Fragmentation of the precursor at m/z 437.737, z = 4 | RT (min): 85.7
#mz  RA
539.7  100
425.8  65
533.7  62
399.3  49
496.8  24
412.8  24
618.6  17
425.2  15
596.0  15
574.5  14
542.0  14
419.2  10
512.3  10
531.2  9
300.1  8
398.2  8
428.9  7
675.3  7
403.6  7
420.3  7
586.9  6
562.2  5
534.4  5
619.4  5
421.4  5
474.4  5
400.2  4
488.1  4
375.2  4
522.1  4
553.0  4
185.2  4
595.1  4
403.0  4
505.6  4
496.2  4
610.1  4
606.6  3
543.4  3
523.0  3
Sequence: MENFDK(+8)VK(+8)DIIVDR(+10)
Confidence: secure
Formula: C57[13C]18H124N12[15N]8O24S
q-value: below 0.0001
Ions assigned: 185.2 y1+, 300.1 y2+, 375.2 b3+, 399.3 y3+, 400.2 y3+ isotope, 496.8 y12+++, 512.3 y4+, 522.1 b4+, 539.7 y13+++, 618.6 b10++

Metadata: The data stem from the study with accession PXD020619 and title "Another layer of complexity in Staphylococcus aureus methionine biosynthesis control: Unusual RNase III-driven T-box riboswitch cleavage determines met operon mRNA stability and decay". Species sampled: Staphylococcus aureus subsp. aureus str. Newman. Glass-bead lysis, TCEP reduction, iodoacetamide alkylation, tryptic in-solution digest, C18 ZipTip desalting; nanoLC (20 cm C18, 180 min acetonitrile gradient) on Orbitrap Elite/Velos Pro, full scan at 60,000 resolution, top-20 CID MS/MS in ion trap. Cleavage enzyme: trypsin. Fragmented by CID. Expect fragment mass errors of up to 0.5 m/z.